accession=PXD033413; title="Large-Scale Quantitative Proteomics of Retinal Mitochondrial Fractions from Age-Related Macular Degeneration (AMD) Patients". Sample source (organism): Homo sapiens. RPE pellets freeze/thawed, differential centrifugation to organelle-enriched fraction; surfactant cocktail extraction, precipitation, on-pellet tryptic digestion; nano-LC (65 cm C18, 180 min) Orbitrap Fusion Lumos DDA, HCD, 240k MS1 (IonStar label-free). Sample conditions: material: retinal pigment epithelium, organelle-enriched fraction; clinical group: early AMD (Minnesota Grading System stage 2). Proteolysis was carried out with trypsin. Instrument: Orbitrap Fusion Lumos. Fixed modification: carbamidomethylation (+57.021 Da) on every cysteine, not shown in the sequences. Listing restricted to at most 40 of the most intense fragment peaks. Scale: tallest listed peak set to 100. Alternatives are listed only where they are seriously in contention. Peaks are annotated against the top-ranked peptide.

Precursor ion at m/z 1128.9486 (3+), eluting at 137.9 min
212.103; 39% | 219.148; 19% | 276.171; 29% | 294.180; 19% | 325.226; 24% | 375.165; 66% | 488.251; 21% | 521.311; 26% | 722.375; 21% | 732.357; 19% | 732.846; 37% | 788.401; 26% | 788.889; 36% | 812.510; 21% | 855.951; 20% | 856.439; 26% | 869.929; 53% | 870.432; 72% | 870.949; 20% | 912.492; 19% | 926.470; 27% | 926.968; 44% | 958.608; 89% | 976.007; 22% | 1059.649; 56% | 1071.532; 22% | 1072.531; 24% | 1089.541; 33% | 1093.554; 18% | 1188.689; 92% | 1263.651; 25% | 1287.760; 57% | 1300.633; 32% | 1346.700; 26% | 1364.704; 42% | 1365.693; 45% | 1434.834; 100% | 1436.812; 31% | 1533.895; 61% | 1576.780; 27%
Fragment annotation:
PN internal	212.103
b2	276.171
y2	294.180
PNY internal	375.165
PNYI internal	488.251
y4	521.311
b6	722.375
b14++	788.401
b15++	869.929
b15++ isotope	870.432
b16++	926.470
b16++ isotope	926.968
y8	958.608
b17++	976.007
y9	1059.649
b9	1093.554
y10	1188.689
b11	1263.651
y11	1287.760
b12-H2O	1346.700
b12	1364.704
y12	1434.834
y13	1533.895
Top hit: FKPSYVHSFGLTPNYIVFVETPVKINLFK, 99%
Cleavages seen: 15 of 28
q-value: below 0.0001
Precursor neutral mass: 3383.824 Da